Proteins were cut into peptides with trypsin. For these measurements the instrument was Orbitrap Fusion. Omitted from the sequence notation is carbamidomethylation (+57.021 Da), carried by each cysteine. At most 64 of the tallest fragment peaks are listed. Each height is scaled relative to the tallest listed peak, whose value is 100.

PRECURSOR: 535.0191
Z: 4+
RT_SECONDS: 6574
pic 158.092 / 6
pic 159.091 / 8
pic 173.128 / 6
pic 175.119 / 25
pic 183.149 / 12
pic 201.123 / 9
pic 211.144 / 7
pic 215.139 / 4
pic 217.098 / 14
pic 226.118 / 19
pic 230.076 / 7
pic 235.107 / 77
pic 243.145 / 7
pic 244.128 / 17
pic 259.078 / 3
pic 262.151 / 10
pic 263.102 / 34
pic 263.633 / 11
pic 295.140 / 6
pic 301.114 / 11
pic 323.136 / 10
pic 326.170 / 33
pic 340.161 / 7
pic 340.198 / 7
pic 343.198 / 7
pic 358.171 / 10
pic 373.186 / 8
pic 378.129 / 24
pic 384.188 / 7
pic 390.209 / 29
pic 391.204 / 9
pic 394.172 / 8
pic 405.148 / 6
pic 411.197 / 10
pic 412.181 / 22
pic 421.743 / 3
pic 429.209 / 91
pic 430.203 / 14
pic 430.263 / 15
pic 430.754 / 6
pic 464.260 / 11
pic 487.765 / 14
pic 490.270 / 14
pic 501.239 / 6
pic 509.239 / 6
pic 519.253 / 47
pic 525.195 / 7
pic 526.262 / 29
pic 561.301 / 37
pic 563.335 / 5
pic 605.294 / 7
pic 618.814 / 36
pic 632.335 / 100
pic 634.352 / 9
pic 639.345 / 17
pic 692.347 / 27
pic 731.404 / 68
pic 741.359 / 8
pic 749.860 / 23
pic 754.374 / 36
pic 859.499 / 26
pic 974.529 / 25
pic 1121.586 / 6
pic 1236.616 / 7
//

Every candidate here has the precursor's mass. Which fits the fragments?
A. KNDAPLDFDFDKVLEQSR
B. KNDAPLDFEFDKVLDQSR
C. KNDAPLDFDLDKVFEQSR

A, sequence KNDAPLDFDFDKVLEQSR. Number of matched b and y ions: 22 for A, 14 for B and 17 for C.

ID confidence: near certain
Fragment ions:
175.119 y1 +R
262.151 y2 +S
390.209 y3 +Q
519.253 y4 +E
632.335 y5 +L
731.404 y6 +V
859.499 y7 +K
974.529 y8 +D
487.765 y8++
1121.586 y9 +F
561.301 y9++
1236.616 y10 +D
618.814 y10++
692.347 y11++ +F
749.860 y12++ +D
243.145 b2 +KN
358.171 b3 +D
429.209 b4 +A
526.262 b5 +P
263.633 b5++
639.345 b6 +L
754.374 b7 +D
158.092 y1-NH3
373.186 y3-NH3
501.239 y4-H2O
421.743 y7-NH3++
226.118 b2-NH3
340.161 b3-H2O
411.197 b4-H2O
412.181 b4-NH3
509.239 b5-NH3
183.149 internal-PL-CO
211.144 internal-PL
230.076 internal-ND
235.107 internal-DF-CO
244.128 internal-DK
263.102 internal-DF
301.114 internal-NDA
326.170 internal-PLD
343.198 internal-DKV
378.129 internal-DFD
525.195 internal-DFDF